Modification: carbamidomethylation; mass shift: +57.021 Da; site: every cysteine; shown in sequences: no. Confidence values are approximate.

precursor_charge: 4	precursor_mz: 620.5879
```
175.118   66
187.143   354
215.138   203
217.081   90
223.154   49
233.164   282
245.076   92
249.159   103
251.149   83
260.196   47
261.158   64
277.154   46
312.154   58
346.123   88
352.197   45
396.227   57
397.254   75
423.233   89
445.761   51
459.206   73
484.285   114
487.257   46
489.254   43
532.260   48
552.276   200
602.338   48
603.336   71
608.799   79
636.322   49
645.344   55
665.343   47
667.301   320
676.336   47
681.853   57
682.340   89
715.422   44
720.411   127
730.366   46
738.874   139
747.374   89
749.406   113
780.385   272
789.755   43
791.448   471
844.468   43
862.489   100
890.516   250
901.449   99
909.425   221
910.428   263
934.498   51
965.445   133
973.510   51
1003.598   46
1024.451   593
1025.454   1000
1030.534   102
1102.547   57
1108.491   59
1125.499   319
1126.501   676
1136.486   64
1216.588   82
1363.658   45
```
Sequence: IFTIHHIIEEENLVAVHSHLK (prob. 99%)
Monoisotopic mass: 2478.3383 Da | Protein match: Uncharacterized protein (Fjoh_4696, A5FAS7) | Organism: Flavobacterium johnsoniae | Neutral mass: 2478.322 Da | Order not fixed by the main ion series: I1-F2, T3-H5, I8-E11, V16-H17, L20-K21
What each peak is: 260.196 -> y2 | 397.254 -> y3 | 484.285 -> y4 | 720.411 -> y6 | 791.448 -> y7 | 396.227 -> y7(2+) | 890.516 -> y8 | 445.761 -> y8(2+) | 1003.598 -> y9 | 934.498 -> y16(2+) | 261.158 -> b2 | 749.406 -> b6 | 862.489 -> b7 | 681.853 -> b11(2+) | 738.874 -> b12(2+) | 603.336 -> y5-H2O | 352.197 -> y6-NH3(2+) | 730.366 -> b12-NH3(2+) | 233.164 -> a2 | 489.254 -> internal TIHH

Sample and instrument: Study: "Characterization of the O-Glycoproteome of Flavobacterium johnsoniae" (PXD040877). The sample comes from Flavobacterium johnsoniae UW101. The sample: strain: UW101; material: soluble fraction; extract: SDS-PAGE gel bands, trypsin digest. Enzymatic digestion was performed using trypsin. MS instrument: Orbitrap Fusion Lumos.